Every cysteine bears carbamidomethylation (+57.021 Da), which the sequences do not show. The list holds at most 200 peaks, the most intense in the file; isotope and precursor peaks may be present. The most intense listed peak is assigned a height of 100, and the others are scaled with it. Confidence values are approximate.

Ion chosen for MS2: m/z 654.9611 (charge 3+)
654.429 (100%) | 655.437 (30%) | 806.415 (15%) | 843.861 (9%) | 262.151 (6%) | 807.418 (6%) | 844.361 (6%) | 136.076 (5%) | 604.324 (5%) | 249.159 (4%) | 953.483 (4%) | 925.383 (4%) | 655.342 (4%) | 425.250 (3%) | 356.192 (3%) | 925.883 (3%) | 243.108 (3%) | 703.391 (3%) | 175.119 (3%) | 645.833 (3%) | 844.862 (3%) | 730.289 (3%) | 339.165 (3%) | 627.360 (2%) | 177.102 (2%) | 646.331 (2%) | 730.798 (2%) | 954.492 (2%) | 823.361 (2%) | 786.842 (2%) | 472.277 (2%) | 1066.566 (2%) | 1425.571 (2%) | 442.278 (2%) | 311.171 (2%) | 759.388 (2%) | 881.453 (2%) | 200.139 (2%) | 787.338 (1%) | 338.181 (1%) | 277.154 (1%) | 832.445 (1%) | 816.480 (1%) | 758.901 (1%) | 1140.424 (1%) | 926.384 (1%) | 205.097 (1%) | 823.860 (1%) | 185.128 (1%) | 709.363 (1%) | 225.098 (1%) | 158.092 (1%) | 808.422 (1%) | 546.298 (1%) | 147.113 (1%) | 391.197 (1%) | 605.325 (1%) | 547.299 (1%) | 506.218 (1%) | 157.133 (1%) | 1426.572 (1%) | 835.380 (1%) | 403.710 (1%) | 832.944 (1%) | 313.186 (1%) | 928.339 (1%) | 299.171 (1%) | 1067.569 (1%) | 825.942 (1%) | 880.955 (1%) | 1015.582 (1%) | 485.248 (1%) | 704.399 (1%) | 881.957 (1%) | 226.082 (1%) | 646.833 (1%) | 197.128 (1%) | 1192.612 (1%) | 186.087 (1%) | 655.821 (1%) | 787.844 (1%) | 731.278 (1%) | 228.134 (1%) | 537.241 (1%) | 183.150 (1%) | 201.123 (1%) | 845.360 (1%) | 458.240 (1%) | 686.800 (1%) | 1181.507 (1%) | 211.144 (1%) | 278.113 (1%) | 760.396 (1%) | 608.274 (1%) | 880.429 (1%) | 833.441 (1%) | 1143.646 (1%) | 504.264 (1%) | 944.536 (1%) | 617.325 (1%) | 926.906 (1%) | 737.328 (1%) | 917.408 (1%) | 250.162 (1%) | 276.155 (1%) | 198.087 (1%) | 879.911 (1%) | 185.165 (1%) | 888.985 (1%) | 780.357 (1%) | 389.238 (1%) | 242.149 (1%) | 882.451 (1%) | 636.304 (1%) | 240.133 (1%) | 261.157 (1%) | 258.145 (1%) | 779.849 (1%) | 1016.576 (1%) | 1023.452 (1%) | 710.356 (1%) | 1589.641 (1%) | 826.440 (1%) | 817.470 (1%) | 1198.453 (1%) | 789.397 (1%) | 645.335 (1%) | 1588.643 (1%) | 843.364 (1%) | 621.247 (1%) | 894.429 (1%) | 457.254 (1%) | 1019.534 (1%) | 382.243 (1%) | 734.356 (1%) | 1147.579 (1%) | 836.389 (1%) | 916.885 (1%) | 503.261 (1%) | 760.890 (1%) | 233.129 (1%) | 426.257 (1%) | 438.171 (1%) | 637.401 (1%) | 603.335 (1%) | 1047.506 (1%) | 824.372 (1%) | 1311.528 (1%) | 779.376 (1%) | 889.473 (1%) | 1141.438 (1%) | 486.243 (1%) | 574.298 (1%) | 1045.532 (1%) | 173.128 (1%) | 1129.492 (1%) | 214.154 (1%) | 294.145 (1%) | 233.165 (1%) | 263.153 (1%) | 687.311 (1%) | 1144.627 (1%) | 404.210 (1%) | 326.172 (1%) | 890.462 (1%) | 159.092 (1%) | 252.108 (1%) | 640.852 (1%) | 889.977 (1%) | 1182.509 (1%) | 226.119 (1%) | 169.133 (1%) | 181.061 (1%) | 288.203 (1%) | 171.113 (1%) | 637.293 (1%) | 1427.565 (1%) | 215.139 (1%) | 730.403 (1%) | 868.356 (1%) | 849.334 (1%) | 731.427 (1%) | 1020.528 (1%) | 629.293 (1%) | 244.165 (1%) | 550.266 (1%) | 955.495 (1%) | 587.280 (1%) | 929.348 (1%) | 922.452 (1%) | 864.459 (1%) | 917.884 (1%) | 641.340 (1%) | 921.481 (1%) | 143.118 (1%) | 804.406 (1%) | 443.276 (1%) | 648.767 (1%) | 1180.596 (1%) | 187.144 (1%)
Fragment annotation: 175.119 y1, 262.151 y2, 506.218 y4, 621.247 y5, 928.339 y7, 1140.424 y9, 648.767 y10^2, 786.842 y12^2, 843.861 y13^2, 277.154 b2, 391.197 b3, 158.092 y1-NH3, 916.885 y14-NH3^2, 806.415 b6-NH3, 403.710 b6-NH3^2, 249.159 a2, 547.299 internal NIYR, 136.076 Imm-Y, 250.162 a2 iso1, 263.153 y2 iso1, 404.210 b6-NH3^2 iso1, 787.338 y12^2 iso1, 787.844 y12^2 iso2, 807.418 b6-NH3 iso1, 808.422 b6-NH3 iso2, 844.361 y13^2 iso1, 844.862 y13^2 iso2, 845.360 y13^2 iso3, 929.348 y7 iso1
Best candidate: IYNIYRPDCFDEDSR
Confidence in the match: confident
Chemical formula: C85H123N23O29S
Calculated monoisotopic mass: 1961.8578 Da
Precursor error: +1.9 ppm
Intensity explained: 21%
Backbone bonds with an ion: 9 of 14
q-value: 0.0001
Order taken from the database: I1-Y2, I4-Y5, P7-D8, C9-F10, E12-D13
Apparently also in the isolation window: QNLFPYGSVQR, charge 2, m/z 654.84; its peaks: 243.108 b2, 356.192 b3, 503.261 b4, 546.298 y5, 709.363 y6, 953.483 y8, 1066.566 y9

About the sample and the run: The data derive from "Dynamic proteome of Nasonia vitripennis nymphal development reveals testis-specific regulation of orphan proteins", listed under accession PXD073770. Species: Nasonia vitripennis. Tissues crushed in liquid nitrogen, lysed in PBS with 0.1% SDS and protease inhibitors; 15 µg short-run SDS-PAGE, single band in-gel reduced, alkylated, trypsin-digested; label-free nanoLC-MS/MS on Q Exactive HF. The digesting enzyme was trypsin. The spectra were recorded on Q Exactive HF.